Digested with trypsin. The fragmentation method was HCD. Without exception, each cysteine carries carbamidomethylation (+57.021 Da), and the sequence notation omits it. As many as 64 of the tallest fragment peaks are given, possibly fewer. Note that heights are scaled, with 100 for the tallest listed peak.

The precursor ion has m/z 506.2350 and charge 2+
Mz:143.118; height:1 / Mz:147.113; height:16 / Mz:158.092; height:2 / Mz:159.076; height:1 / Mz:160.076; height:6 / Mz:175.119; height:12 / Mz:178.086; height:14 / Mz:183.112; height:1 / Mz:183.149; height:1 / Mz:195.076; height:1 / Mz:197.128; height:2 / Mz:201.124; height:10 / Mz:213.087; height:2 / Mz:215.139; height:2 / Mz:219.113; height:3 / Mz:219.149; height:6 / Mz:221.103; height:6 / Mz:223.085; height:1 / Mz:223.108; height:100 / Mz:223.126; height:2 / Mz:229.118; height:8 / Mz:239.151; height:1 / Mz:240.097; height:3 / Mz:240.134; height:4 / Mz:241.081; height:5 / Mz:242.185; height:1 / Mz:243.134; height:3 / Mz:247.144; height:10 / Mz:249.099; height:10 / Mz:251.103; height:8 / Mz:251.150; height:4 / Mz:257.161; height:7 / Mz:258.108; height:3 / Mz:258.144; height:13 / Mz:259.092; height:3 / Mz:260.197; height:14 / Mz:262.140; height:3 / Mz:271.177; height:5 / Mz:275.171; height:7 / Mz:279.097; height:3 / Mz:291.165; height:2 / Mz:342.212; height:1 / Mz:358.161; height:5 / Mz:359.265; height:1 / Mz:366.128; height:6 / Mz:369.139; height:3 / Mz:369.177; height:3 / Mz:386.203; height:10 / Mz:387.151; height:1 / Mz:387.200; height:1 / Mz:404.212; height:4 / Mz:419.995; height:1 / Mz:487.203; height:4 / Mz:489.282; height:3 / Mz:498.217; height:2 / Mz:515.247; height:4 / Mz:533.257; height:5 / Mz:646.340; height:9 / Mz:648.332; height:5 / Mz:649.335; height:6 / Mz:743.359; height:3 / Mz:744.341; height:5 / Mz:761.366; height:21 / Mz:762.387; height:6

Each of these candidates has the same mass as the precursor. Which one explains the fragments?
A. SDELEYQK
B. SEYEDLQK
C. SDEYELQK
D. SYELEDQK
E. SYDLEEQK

It is E, SYDLEEQK.

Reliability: 99%
Assignments:
ion	m/z
a2	223.108
y6	761.366
y1	147.113
y2-NH3	258.144
internal DL-CO	201.124
y3-H2O	386.203
y5	646.340
b2	251.103
internal DL	229.118
y2-H2O	257.161
y2	275.171
b3	366.128
internal DLE	358.161
y4	533.257
y6-NH3	744.341
internal EE-H2O	241.081
y3	404.212
internal DLEE	487.203
y4-H2O	515.247
internal YD	279.097
internal EE	259.092
internal EQ	258.108
internal EQ-H2O	240.097
y6-H2O	743.359
internal LE	243.134
internal EEQ-H2O	369.139
internal LE-CO	215.139
internal EEQ	387.151